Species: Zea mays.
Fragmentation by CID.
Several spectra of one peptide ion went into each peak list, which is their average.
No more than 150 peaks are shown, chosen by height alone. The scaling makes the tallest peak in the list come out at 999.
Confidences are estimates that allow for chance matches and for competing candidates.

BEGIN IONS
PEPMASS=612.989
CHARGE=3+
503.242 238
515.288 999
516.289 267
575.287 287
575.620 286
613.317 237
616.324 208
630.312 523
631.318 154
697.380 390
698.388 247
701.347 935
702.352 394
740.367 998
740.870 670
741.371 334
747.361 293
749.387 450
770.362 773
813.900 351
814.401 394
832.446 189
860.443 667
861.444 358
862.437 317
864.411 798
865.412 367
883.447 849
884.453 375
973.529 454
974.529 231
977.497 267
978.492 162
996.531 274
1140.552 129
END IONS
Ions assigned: y4+ at 515.288, y5+ +D at 630.312, y6+ +A at 701.347, y7+ +Y at 864.411, y8+ +L at 977.497, y9+ +Y at 1140.552, y12++ +PLE at 740.367, y13++ +F at 813.900, y14+++ +P at 575.287, b6+ at 697.380, b7+ +Y at 860.443, b8+ +L at 973.529, a7+ at 832.446, internal PLEY at 503.242, internal PLEYL at 616.324, internal PFPLEY at 747.361, y4+ 13C at 516.289, y14+++ 13C at 575.620, y5+ 13C at 631.318, b6+ 13C at 698.388, y6+ 13C at 702.352, y12++ 13C at 740.870, y12++ 13C2 at 741.371, y13++ 13C at 814.401, b7+ 13C at 861.444, b7+ 13C2 at 862.437, y7+ 13C at 865.412, b8+ 13C at 974.529, y8+ 13C at 978.492
Putative peptide: LPFPLEYLYADPDRK (prob. 99%)
Modified residues: none; Theoretical neutral mass: 1835.9458 Da